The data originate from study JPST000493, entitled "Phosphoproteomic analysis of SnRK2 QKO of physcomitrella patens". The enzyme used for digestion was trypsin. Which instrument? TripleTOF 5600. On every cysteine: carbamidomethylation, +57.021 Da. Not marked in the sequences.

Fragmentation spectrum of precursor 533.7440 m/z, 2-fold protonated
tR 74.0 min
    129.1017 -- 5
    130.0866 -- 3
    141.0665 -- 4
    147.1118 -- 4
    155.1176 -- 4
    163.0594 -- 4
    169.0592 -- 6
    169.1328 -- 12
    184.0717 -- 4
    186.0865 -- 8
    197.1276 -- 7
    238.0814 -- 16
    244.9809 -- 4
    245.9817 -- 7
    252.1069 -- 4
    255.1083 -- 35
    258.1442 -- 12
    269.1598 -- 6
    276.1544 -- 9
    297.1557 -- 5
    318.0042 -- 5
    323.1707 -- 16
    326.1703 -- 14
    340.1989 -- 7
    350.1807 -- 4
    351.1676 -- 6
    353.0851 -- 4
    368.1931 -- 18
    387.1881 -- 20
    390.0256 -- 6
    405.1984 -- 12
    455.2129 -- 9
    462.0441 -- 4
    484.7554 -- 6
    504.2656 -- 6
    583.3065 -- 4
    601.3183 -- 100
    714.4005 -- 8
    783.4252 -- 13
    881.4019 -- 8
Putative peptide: ANS(ph)IPVEEK
Confidence: very strong
Mods: phosphorylation on S3 | Monoisotopic mass: 1065.4744 Da | Error: -0.9 ppm | Matched intensity: 75% | Bonds covered: 7 of 8 | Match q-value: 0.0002 | Precursor neutral mass: 1065.473 Da
Fragment annotation:
mz,ion
129.1017,y1-H2O
130.0866,y1-NH3
147.1118,y1
169.0592,b2-NH3
169.1328,internal PV-CO
186.0865,b2
197.1276,internal PV
255.1083,b3-H3PO4
258.1442,y2-H2O
276.1544,y2
326.1703,internal PVE
353.0851,b3
368.1931,b4-H3PO4
387.1881,y3-H2O
405.1984,y3
455.2129,internal PVEE
484.7554,prec-H3PO4++
504.2656,y4
583.3065,y5-H2O
601.3183,y5
714.4005,y6
783.4252,y7-H3PO4
881.4019,y7